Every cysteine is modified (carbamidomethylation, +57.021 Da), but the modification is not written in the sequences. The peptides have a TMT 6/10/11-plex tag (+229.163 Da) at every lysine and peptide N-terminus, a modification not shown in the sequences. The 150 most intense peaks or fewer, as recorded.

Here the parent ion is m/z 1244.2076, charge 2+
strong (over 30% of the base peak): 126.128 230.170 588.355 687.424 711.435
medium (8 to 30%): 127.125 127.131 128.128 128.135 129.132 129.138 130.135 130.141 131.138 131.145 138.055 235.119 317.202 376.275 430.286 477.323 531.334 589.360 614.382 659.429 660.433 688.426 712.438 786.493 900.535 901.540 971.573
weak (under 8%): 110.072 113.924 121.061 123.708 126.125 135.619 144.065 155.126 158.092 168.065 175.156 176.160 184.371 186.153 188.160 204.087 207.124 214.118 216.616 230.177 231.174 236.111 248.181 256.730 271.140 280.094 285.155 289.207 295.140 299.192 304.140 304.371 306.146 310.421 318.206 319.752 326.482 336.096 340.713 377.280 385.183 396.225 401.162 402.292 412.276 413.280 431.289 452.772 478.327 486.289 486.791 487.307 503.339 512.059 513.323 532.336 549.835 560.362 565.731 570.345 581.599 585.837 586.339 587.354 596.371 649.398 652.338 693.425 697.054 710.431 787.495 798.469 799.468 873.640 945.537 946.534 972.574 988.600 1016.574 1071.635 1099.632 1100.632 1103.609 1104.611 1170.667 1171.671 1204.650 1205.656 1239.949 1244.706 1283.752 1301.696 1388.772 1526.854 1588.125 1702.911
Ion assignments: imm. H (110.072) | tag reporter (126.125) | tag reporter (126.128) | tag reporter (127.125) | tag reporter (127.131) | tag reporter (128.128) | tag reporter (128.135) | tag reporter (129.132) | tag reporter (129.138) | tag reporter (130.135) | tag reporter (130.141) | tag reporter (131.138) | tag reporter (131.145) | internal PH-CO (207.124) | internal VN (214.118) | whole tag (230.170) | whole tag M+1 (231.174) | internal PH (235.119) | internal AQA (271.140) | internal VNA (285.155) | a1 (289.207) | internal SAF (306.146) | b1 (317.202) | b1 M+1 (318.206) | y1 (376.275) | y1 M+1 (377.280) | internal NAQA (385.183) | a2 (402.292) | b2-H2O (412.276) | b2 (430.286) | b2 M+1 (431.289) | y2 (477.323) | y2 M+1 (478.327) | a3 (503.339) | b3-H2O (513.323) | b3 (531.334) | b3 M+1 (532.336) | a4 (560.362) | b4-H2O (570.345) | b4 (588.355) | b4 M+1 (589.360) | y3-H2O (596.371) | y3 (614.382) | a5 (659.429) | a5 M+1 (660.433) | b5 (687.424) | b5 M+1 (688.426) | y4-H2O (693.425) | y4 (711.435) | y4 M+1 (712.438) | b6 (786.493) | b6 M+1 (787.495) | y5 (798.469) | y5 M+1 (799.468) | b7 (900.535) | b7 M+1 (901.540) | y6 (945.537) | y6 M+1 (946.534) | b8 (971.573) | b8 M+1 (972.574) | y7 (1016.574) | a9 (1071.635) | b9 (1099.632) | b9 M+1 (1100.632) | y8 (1103.609) | y8 M+1 (1104.611) | b10 (1170.667) | b10 M+1 (1171.671) | y9 (1204.650) | y9 M+1 (1205.656) | b11 (1283.752) | y11 (1388.772)
Proposed peptide: SLTGVVNAQALTSAFSPHTK
Confidence: 0.99
Other candidates: none close
Mods: only the fixed ones
Precursor mass error: +4.3 ppm
Backbone bonds with an ion: 19 of 19
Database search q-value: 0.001
Protein: D-3-phosphoglycerate dehydrogenase (PHGDH, O43175)
Location: 311-330
Protein's organism: Homo sapiens

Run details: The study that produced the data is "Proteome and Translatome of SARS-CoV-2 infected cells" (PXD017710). Organism: Homo sapiens. Sample conditions: run type: fraction series; material: cells; fraction: 8. The digestion used trypsin. Instrument: Q Exactive HF, HCD.